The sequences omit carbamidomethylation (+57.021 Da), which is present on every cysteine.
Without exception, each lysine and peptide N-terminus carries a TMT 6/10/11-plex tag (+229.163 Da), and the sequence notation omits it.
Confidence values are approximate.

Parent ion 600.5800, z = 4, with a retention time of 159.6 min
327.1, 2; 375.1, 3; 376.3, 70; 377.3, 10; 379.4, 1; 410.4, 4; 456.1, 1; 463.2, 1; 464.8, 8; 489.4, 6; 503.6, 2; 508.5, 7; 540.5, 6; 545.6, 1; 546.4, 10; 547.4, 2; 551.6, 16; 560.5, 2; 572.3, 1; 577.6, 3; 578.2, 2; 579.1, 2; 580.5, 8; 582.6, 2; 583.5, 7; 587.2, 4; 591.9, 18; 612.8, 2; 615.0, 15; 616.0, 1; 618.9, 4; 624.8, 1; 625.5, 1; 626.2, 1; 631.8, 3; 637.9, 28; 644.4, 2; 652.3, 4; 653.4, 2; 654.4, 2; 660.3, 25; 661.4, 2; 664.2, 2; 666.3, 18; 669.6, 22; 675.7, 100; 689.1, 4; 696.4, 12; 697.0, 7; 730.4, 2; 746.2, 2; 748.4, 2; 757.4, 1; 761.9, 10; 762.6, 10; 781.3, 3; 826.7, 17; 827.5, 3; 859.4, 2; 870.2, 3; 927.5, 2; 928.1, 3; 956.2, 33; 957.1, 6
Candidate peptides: {"DELGLNKYMESDGIK": "99%"}
Modifications: only the fixed ones
Calculated mass: 2398.3022 Da
Precursor mass error: -4.7 ppm
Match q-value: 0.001
Source protein: Carbamoyl-phosphate synthase [ammonia], mitochondrial (Cps1, P07756)
Order not fixed by the main ion series: D1-L3, G4-K7, S11-D12
Annotation:
m/z 376.3: y1
m/z 377.3: y1 iso1
m/z 489.4: y2
m/z 546.4: y3
m/z 547.4: y3 iso1
m/z 587.2: b3
m/z 615.0: b7^2+
m/z 696.4: b8^2+
m/z 730.4: y5-H2O
m/z 748.4: y5
m/z 761.9: b9^2+
m/z 826.7: b10^2+
m/z 956.2: b13^2+

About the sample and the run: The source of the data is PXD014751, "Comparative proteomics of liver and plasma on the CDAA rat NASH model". The sample was obtained from Rattus norvegicus. Sample details: strain: Han Wistar (RjHan:WI); time: 12 weeks on diet; diet: CDAA and CSAA animals mixed in one TMT plex. For digestion, trypsin was used. The peptide ions were fragmented by CID; the mass spectrometer was Orbitrap Fusion Lumos. Fragment m/z values are accurate only to about 0.5.